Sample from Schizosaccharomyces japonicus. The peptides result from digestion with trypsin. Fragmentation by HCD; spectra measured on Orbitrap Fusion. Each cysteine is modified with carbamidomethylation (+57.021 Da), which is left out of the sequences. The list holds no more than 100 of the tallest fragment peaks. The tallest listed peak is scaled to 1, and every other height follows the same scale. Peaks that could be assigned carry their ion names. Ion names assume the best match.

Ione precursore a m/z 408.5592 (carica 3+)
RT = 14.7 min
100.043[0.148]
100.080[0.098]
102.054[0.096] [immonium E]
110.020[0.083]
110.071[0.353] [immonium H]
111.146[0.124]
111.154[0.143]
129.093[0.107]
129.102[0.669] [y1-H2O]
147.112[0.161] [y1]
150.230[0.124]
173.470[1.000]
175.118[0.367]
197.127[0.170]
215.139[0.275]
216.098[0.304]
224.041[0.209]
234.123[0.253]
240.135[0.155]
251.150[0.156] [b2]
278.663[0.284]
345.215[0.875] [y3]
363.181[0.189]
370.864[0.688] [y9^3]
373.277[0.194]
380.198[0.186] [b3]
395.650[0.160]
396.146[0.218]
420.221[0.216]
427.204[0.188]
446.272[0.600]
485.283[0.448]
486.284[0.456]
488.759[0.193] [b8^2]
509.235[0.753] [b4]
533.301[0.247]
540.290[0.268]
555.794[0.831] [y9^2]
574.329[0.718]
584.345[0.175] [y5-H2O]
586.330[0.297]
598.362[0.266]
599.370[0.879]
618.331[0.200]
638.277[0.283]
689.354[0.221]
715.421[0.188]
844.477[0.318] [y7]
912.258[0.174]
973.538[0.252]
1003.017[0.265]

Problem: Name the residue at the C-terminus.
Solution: K, that is, lysine.

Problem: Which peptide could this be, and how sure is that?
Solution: IHEELEKPTK (prob. 99%)